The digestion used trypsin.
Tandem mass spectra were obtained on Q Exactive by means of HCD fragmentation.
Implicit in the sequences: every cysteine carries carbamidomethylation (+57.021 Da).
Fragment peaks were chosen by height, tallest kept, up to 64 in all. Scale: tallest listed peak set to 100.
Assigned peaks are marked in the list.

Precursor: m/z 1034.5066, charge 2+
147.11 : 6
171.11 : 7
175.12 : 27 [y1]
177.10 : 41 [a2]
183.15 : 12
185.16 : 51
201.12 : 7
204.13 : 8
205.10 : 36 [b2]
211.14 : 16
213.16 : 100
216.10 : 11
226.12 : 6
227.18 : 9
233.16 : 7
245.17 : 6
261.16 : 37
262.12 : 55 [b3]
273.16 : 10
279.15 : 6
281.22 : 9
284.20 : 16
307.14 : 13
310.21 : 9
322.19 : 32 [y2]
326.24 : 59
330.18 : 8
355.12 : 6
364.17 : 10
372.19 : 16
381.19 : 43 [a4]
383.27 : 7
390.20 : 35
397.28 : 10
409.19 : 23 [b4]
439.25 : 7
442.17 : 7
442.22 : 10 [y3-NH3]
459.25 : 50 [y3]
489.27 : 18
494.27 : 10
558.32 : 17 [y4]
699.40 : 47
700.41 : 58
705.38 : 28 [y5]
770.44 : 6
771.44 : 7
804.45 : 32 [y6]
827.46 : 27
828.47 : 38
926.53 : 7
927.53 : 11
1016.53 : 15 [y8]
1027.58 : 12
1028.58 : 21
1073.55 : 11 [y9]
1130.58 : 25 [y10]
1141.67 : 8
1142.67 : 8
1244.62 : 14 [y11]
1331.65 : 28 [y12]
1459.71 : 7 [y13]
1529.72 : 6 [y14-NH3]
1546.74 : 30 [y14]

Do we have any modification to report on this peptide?
No, none to report.

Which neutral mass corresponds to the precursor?
From (m/z − 1.00728) × 2 we get 2066.999 Da.

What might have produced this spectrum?
- GFGFISQSNGGPDVFVHFR [0.99]

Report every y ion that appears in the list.
y1, y2, y3, y4, y5, y6, y8, y9, y10, y11, y12, y13 and y14.

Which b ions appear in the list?
b2, b3 and b4.

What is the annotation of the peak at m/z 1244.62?
The signal at m/z 1244.62 corresponds to y11, namely the last 11 residues (NGGPDVFVHFR), charge 1+.

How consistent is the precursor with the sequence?
theoretical_mz=1034.5054; error=+1.2 ppm.